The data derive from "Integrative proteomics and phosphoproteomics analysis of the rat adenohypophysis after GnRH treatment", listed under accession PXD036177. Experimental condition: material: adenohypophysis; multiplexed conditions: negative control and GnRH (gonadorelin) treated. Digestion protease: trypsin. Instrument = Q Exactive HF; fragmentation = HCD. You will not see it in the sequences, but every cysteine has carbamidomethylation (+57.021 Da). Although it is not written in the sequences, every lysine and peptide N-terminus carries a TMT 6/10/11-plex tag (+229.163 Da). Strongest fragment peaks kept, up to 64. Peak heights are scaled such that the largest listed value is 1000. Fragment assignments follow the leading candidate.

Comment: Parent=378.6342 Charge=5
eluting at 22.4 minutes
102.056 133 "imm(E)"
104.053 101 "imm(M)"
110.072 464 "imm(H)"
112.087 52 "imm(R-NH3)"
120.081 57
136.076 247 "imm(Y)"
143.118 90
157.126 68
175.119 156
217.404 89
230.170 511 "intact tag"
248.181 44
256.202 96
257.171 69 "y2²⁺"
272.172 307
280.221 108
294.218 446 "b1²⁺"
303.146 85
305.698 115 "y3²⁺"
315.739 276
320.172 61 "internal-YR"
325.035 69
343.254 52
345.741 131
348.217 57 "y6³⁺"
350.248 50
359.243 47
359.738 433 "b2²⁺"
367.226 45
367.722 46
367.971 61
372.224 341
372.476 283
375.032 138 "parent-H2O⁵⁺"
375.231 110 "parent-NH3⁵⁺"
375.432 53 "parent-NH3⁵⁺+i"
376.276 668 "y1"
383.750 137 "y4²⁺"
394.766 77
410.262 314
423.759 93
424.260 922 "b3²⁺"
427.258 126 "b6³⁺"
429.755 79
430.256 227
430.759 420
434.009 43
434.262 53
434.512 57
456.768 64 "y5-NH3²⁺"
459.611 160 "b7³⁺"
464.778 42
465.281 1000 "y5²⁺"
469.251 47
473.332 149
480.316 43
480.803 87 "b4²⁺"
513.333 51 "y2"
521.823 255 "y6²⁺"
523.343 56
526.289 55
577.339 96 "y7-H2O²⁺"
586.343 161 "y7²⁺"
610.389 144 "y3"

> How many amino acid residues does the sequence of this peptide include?
It has 9 residues.

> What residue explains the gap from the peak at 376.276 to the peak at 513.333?
Gap 137.057: histidine (H), residue mass 137.059.

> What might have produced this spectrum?
KMEIYRPHK, 0.99

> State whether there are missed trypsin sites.
The enzyme failed to cut after K1, giving a count of 1.